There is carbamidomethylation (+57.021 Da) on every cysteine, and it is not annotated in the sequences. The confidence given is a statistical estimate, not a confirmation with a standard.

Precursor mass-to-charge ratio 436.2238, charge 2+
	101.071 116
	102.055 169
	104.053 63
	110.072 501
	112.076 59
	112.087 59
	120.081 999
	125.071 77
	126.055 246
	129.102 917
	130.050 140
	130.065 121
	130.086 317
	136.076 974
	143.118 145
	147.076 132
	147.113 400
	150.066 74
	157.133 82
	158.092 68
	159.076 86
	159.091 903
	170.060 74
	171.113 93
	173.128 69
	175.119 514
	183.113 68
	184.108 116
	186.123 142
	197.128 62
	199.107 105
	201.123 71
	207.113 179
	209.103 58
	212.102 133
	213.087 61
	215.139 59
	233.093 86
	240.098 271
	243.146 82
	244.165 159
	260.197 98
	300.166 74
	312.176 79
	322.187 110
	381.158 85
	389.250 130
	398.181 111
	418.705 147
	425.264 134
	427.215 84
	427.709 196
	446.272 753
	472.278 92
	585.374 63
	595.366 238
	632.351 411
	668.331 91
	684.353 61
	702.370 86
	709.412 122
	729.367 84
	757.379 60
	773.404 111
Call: (+27.99)-PNWGGGKK
P(correct): 90%
PTMs: formylation on the N-terminus
Elemental formula: C39H58N12O11
Theoretical neutral mass: 870.4348 Da
Error: -2.0 ppm
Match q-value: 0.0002
Source protein: Cysteine and glycine-rich protein 1 (Csrp1, P97315)
Protein positions: 2-9
Peak annotations: b1 = 126.055; y1-H2O = 129.102; y1-NH3 = 130.086; y1 = 147.113; immonium W = 159.091; a2 = 212.102; b2 = 240.098; internal-GGK = 243.146; internal-GGGK = 300.166; y4 = 389.250; a3 = 398.181; p-H2O 2+ = 427.215; p-NH3 2+ = 427.709; y5 = 446.272; y6 = 632.351; y7-NH3 = 729.367

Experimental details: Organism(s): Mus musculus. Digest: trypsin.